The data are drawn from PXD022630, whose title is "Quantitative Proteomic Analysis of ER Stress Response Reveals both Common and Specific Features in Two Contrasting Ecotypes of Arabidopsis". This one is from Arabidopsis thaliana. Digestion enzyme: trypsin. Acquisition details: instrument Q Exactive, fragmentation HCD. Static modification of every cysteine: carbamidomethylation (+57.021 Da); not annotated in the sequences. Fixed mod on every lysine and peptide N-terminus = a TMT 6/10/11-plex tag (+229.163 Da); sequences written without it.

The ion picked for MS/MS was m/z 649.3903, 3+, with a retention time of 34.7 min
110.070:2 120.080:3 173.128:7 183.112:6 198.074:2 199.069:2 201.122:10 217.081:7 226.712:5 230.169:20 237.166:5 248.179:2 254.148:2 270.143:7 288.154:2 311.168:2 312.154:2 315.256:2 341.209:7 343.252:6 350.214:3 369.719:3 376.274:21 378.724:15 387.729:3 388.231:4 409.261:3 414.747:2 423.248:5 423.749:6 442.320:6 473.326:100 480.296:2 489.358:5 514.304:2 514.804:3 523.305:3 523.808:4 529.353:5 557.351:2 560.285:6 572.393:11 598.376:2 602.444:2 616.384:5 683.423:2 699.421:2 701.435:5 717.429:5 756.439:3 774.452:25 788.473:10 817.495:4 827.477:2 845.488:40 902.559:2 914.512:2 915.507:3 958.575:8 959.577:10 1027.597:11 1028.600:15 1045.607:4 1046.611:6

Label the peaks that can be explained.
376.274 -> y1 +K; 473.326 -> y2 +P; 237.166 -> y2^2+; 572.393 -> y3 +V; 701.435 -> y4 +E; 788.473 -> y5 +S; 343.252 -> b1 +I; 442.320 -> b2 +V; 529.353 -> b3 +S; 616.384 -> b4 +S; 717.429 -> b5 +T; 774.452 -> b6 +G; 845.488 -> b7 +A; 958.575 -> b8 +L; 1045.607 -> b9 +S; 683.423 -> y4-H2O; 598.376 -> b4-H2O; 699.421 -> b5-H2O; 756.439 -> b6-H2O; 827.477 -> b7-H2O; 1027.597 -> b9-H2O; 315.256 -> a1; 817.495 -> a7; 173.128 -> LS-CO internal; 183.112 -> LS-H2O internal; 199.069 -> SE-H2O internal; 201.122 -> LS internal; 217.081 -> SE internal; 270.143 -> SLS-H2O internal; 288.154 -> SLS internal; 230.169 -> cleaved tag

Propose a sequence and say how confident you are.
* IVSSTGALSLSEVPK, high, 99%

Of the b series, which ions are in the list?
b1, b2, b3, b4, b5, b6, b7, b8 and b9.

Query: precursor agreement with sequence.
The theoretical m/z is 649.3907, which gives an error of -0.5 ppm.

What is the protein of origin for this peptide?
Dihydrolipoyl dehydrogenase 1, mitochondrial (LPD1, Q9M5K3), residues 201 to 215; the same sequence is also encoded elsewhere (other genes: 1).

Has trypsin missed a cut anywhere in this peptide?
No missed sites.